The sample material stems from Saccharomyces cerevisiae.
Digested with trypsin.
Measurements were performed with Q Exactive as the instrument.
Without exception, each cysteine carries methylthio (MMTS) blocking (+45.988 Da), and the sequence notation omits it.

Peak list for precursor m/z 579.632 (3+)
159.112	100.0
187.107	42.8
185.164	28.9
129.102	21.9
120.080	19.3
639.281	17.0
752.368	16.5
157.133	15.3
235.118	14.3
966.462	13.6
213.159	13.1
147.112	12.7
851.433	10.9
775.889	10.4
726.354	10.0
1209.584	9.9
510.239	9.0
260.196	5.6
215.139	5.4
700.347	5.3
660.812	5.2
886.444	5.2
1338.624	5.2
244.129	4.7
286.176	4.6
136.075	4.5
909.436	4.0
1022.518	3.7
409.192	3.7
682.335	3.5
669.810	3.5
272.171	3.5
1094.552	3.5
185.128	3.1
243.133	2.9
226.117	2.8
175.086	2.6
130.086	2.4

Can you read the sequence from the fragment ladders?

The 3+ precursor ion, m/z 579.632, has neutral mass 1735.874 Da.

Beginning at water plus a proton (19.018), read the y ions from the C-terminus:
y1 147.112: +128.094 = K
y2 260.196: +113.084 = L/I
y3 409.192: +148.996 = C(+45.99)
y4 510.239: +101.047 = T
y5 639.281: +129.042 = E
y6 752.368: +113.087 = L/I
y7 851.433: +99.065 = V
y8 966.462: +115.029 = D
y9 1094.552: +128.090 = K
y10 1209.584: +115.032 = D
y11 1338.624: +129.040 = E
Subtracting the last y ion from MH+: 398.26 = a stretch that the mass alone does not identify

b series, reading in from the N-terminus, initial value a proton (1.007):
b2 187.107: +186.100 = possibly S + V (order not shown)
b3 286.176: +99.069 = V
b(n) 886.444: +600.268 = a stretch that the mass alone does not identify

b 286.176 plus y 1338.624 differs from the neutral mass plus two protons by 113.09 = L/I

Partial sequence: (186.100 Da)VLEDKDVLETCLK. L is written for L/I.

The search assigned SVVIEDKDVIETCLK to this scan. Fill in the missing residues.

Gap 186.100 -> SV (186.100)
Its calculated mass is 1735.874 Da, and the precursor gives 1735.874.

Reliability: 99%
Labelled peaks:
- y1-H2O, 129.102
- y1-NH3, 130.086
- y1, 147.112
- a2, 159.112
- int. VI-CO, 185.164
- b2, 187.107
- int. VI, 213.159
- int. IE-CO, 215.139
- int. IE, 243.133
- int. DK, 244.129
- y2, 260.196
- b3, 286.176
- y3, 409.192
- y4, 510.239
- y5, 639.281
- y11-H2O^2, 660.812
- y11^2, 669.810
- y12^2, 726.354
- y6, 752.368
- y13^2, 775.889
- y7, 851.433
- b8, 886.444
- y8, 966.462
- y9, 1094.552
- y10, 1209.584
- y11, 1338.624